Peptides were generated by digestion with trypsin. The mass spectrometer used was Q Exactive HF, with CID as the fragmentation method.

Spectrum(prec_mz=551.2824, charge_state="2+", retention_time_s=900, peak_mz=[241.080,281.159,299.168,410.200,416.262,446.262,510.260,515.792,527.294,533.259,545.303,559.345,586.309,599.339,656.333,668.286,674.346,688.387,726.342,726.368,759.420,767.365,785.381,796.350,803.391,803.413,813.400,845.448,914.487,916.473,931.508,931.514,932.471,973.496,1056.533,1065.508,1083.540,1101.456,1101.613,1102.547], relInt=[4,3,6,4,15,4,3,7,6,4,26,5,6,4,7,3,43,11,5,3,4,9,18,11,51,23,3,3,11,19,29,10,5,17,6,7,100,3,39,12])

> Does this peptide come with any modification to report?
The answer is no.

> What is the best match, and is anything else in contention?
- QGLEEEQLR (0.99)

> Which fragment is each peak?
803.391 [y6+]; 674.346 [y5+]; 545.303 [y4+]; 916.473 [y7+]; 785.381 [y6-H2O+]; 973.496 [y8+]; 416.262 [y3+]; 796.350 [b7-H2O+]; 656.333 [y5-H2O+]; 299.168 [b3+]; 527.294 [y4-H2O+]; 410.200 [b4-H2O+]; 668.286 [b6-H2O+]; 281.159 [b3-H2O+]